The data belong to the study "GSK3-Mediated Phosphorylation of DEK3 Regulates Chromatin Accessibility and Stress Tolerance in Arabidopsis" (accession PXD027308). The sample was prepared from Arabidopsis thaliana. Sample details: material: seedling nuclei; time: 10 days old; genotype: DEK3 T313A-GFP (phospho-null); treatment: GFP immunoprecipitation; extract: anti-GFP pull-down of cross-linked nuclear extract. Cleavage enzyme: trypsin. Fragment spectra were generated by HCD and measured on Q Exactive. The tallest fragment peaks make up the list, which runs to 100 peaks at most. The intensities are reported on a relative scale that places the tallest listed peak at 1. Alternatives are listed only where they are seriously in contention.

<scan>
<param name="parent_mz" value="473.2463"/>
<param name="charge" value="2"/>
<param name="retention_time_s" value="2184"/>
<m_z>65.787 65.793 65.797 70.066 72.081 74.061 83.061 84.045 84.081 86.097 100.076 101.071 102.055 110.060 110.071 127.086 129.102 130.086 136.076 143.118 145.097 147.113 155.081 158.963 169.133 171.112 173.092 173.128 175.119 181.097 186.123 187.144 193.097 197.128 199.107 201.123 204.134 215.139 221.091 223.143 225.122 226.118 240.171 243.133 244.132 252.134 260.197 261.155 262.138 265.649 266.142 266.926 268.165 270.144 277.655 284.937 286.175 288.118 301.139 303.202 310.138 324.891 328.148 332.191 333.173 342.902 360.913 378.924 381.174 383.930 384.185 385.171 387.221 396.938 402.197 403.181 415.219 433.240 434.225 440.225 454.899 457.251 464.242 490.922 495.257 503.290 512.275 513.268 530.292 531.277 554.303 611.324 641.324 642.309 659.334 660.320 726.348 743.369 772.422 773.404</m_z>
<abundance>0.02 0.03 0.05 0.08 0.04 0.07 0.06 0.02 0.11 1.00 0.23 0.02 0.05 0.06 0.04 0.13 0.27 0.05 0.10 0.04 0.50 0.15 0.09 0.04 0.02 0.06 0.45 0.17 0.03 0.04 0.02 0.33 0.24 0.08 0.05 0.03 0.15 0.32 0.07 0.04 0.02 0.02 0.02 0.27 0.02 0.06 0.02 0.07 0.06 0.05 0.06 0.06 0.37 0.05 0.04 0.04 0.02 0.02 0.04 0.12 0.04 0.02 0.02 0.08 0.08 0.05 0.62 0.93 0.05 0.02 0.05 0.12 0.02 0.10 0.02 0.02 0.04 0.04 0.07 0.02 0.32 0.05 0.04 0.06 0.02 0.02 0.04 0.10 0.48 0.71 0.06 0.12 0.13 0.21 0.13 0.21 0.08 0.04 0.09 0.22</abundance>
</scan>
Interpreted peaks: y1 at 147.113, y2 at 262.138, y3 at 333.173, y4 at 434.225, y5 at 531.277, y5^2 at 266.142, y6 at 660.320, y7 at 773.404, b2 at 173.092, b3 at 286.175, b4 at 415.219, b5 at 512.275, y1-18 at 129.102, y1-17 at 130.086, y5-18 at 513.268, y6-18 at 642.309, b2-18 at 155.081, b3-18 at 268.165, a2 at 145.097, a4 at 387.221, p-18^2 at 464.242, PTA-18 internal at 252.134, PTA internal at 270.144, TAN(+0.98) internal at 288.118, EPT-18 internal at 310.138, EPT internal at 328.148, PTAN(+0.98) internal at 385.171, Imm-P at 70.066, Imm-T at 74.061, Imm-E-18 at 84.045, Imm-K-17 at 84.081, Imm-L/I at 86.097, Imm-E at 102.055
Match: ATIEPTAN(+0.98)K
Chance of being right: 90%
Modified residues: deamidation on N8
Theoretical neutral mass: 944.4815 Da
Explained intensity: 44%